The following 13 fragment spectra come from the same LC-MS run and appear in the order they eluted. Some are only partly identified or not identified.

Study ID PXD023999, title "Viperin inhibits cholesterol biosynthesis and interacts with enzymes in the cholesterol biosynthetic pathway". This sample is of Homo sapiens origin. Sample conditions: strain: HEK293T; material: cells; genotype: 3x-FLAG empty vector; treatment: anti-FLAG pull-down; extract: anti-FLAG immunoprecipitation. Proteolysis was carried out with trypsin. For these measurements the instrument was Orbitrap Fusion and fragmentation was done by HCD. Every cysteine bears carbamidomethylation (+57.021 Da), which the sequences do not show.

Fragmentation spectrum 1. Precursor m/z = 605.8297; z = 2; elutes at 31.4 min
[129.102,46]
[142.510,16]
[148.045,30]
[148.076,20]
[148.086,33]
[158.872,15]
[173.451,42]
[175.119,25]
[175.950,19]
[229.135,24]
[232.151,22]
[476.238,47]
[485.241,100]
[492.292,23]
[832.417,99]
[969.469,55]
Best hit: KIHSQEEALR [85%]
Formula: C51H87N17O17 | Theoretical neutral mass: 1209.6466 Da | Residues the ladder does not order: K1-I2, S4-L9
Marked peaks: y1+ 175.119, y8-H2O++ 476.238, y8++ 485.241, y7+ 832.417, y8+ 969.469

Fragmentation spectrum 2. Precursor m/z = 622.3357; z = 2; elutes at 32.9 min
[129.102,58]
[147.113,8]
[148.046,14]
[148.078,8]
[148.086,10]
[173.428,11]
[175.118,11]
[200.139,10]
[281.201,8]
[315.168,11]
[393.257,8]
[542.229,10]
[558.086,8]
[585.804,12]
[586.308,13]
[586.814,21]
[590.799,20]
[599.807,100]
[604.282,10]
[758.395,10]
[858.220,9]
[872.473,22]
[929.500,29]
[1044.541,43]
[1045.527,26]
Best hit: AKDGPSIQATQK [90%]
Formula: C52H90N16O19 | Theoretical neutral mass: 1242.6568 Da | Residues the ladder does not order: P5-Q11
Marked peaks: y1-H2O+ 129.102, y1+ 147.113, b2+ 200.139, b3+ 315.168, y11++ 586.814, y7-NH3+ 758.395, y8+ 872.473, y9+ 929.500, y10+ 1044.541

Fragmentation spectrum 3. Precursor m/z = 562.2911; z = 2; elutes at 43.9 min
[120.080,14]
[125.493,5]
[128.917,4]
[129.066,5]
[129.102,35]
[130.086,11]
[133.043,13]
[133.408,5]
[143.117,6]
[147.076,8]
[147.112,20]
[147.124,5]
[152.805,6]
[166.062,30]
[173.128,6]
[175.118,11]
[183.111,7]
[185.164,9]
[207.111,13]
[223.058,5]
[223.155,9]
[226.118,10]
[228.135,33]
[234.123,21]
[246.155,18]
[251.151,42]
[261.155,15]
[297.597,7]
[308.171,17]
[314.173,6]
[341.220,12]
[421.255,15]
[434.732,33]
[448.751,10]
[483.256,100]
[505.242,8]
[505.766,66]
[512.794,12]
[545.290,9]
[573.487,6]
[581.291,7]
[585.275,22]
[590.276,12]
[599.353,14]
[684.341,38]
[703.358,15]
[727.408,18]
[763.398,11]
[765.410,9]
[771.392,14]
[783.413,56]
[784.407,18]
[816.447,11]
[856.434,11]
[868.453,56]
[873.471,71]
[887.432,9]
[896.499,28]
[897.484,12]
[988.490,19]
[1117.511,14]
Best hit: no confident match
Part of the spectrum fits: GAVIVVSHDAR, charge 2, m/z 562.31; its peaks: b2+ 129.066, y1+ 175.118, b3+ 228.135, y2+ 246.155, b4+ 341.220, y5+ 585.275, y6+ 684.341, y7+ 783.413, y8+ 896.499

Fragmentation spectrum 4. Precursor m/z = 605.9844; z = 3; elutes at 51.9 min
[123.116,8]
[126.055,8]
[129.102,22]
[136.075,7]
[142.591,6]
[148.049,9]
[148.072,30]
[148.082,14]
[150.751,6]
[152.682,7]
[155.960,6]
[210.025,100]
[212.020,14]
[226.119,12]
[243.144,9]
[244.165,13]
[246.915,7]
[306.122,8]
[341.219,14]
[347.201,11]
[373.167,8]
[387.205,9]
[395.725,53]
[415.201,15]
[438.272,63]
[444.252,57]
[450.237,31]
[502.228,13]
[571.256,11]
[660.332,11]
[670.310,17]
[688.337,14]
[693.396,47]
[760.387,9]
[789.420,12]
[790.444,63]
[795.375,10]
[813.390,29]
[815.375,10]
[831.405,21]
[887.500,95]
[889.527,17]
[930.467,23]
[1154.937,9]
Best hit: no peptide assigned
Part of the spectrum fits: NKPGPYSSVPPPSAPPPK, charge 3, m/z 606.33; its peaks: b2+ 243.144, y2+ 244.165, y3+ 341.219, y4+ 438.272, y7+ 693.396, y8+ 790.444, b8+ 831.405, y9+ 887.500, b9+ 930.467

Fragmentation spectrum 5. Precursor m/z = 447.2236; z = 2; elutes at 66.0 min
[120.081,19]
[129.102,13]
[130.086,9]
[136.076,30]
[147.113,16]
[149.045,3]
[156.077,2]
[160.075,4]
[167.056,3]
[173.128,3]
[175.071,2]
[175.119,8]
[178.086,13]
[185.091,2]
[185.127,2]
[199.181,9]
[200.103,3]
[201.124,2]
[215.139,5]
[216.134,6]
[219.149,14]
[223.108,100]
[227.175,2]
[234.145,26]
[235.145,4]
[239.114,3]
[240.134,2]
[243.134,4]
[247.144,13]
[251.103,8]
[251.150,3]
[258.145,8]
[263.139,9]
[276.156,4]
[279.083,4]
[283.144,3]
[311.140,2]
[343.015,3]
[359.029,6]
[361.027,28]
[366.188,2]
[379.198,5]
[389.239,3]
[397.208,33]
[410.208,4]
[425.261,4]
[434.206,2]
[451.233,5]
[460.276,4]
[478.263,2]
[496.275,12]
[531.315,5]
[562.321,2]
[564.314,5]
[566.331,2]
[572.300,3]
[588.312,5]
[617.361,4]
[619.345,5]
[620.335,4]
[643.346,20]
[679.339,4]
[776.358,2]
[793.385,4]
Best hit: no confident match

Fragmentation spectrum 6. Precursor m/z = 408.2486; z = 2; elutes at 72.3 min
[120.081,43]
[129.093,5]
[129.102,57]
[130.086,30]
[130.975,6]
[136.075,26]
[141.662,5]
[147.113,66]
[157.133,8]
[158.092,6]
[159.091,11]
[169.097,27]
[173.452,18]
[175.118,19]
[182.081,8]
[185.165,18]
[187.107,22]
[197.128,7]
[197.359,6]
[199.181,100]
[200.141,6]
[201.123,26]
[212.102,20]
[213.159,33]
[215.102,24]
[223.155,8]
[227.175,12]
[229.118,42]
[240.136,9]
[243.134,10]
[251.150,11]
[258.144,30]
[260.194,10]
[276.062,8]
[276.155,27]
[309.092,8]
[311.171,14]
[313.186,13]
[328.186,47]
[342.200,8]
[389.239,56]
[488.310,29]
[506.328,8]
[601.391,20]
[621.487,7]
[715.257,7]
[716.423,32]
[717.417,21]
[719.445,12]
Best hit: VDLVLEK [95%]
Formula: C37H66N8O12 | Theoretical neutral mass: 814.4800 Da | Residues the ladder does not order: none
Marked peaks: y1-H2O+ 129.102, y1-NH3+ 130.086, y1+ 147.113, a2+ 187.107, b2+ 215.102, y2-H2O+ 258.144, y2+ 276.155, b3+ 328.186, internal VLE 342.200, y3+ 389.239, y4+ 488.310, y5+ 601.391, y6+ 716.423

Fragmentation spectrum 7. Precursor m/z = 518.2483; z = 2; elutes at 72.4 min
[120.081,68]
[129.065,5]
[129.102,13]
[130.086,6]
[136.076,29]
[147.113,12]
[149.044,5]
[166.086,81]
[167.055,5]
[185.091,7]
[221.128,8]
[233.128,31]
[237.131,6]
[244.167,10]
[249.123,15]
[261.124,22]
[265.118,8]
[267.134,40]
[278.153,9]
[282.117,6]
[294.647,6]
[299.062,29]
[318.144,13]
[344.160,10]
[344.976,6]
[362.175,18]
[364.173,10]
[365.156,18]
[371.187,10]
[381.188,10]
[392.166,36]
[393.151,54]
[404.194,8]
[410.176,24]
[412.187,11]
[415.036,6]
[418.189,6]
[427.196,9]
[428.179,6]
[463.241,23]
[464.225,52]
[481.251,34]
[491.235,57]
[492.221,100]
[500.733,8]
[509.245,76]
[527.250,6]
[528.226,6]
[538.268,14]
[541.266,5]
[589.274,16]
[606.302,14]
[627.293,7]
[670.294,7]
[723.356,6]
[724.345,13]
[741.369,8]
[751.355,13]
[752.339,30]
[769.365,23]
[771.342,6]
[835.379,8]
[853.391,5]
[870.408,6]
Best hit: no peptide assigned

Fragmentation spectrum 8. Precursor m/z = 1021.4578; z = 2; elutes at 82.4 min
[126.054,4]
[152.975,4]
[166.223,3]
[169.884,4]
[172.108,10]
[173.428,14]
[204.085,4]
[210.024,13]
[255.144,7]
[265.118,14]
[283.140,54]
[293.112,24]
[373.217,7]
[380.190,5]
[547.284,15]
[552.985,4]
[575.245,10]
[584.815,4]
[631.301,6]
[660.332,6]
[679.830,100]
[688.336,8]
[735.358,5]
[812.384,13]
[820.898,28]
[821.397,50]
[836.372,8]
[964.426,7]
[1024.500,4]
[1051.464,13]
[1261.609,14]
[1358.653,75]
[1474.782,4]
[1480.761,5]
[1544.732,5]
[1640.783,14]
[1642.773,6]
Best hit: unknown

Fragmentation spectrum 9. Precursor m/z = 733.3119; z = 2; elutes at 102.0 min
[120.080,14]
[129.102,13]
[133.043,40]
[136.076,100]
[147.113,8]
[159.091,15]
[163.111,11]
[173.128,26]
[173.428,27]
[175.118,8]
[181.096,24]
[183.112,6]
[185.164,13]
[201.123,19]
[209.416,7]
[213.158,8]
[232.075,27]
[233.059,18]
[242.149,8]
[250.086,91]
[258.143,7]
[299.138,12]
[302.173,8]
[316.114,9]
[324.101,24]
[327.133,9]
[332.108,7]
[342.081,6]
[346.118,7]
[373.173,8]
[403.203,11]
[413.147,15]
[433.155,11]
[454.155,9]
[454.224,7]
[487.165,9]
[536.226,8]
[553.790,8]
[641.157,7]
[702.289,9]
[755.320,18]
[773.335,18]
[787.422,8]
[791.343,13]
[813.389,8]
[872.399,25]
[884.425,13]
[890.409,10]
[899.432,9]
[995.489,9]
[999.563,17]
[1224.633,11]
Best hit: no peptide assigned

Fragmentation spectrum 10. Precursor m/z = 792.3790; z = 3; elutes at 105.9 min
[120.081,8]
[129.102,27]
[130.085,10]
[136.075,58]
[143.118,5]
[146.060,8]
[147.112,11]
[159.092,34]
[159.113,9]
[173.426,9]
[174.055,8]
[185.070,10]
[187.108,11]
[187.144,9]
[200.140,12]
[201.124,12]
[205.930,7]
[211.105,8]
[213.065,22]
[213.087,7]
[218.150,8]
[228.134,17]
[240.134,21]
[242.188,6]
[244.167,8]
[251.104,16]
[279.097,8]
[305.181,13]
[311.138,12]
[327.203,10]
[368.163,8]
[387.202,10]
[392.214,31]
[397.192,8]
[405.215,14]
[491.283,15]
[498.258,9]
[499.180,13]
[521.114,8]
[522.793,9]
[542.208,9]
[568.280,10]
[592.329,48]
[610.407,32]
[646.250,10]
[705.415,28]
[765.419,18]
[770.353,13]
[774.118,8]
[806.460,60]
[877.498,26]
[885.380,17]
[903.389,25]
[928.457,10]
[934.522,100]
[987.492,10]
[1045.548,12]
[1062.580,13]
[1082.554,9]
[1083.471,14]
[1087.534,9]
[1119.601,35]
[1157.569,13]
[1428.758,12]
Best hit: unidentified

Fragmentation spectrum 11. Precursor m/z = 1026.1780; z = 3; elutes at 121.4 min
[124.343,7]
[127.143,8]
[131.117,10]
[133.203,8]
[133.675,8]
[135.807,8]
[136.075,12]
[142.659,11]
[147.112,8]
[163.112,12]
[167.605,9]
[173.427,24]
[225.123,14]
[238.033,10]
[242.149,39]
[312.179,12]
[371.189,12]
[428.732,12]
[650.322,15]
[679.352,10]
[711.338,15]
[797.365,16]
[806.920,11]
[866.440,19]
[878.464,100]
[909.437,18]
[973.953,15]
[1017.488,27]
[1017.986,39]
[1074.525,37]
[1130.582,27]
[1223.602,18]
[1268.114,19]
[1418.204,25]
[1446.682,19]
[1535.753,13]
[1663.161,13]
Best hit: none found

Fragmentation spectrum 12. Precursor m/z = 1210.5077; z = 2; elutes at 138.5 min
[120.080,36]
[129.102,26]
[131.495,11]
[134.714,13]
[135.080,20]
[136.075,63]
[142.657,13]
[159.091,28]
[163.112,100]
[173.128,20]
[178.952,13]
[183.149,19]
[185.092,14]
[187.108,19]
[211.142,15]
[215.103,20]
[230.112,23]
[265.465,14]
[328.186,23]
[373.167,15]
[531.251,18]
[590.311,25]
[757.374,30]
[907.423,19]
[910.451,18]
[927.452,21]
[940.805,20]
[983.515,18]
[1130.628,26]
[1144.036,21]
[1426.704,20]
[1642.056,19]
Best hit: unknown

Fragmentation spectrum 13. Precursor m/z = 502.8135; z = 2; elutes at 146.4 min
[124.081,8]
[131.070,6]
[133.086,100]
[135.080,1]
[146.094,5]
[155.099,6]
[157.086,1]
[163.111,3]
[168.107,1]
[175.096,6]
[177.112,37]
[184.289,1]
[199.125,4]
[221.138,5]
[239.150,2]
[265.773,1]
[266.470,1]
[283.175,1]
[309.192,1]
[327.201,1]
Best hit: not identified